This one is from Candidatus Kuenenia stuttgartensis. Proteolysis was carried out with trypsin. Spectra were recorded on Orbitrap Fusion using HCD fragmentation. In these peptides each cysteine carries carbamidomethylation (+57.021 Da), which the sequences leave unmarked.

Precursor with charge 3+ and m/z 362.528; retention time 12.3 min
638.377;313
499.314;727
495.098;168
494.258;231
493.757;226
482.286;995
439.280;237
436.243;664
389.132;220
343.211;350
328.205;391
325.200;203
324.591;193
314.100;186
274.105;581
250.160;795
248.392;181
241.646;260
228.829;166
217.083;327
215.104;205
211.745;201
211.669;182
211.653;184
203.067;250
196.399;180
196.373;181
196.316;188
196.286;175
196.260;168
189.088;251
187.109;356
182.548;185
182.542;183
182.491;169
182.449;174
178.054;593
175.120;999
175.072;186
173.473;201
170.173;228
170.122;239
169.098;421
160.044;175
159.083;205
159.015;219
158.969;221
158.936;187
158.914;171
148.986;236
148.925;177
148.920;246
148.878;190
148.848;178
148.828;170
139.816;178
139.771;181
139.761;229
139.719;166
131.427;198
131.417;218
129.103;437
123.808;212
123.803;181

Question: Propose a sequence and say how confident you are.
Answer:
#1 VDSEGVPARR, 99%

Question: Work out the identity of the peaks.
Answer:
- 175.12: y1
- 482.29: y4-NH3
- 250.16: y4++
- 499.31: y4
- 436.24: y8++
- 274.11: internal SEG
- 328.21: y6++
- 187.11: a2
- 638.38: y6-NH3
- 241.65: y4-NH3++
- 494.26: y9++ M+1
- 493.76: y9++
- 389.13: internal DSEG
- 215.10: b2
- 325.20: internal PAR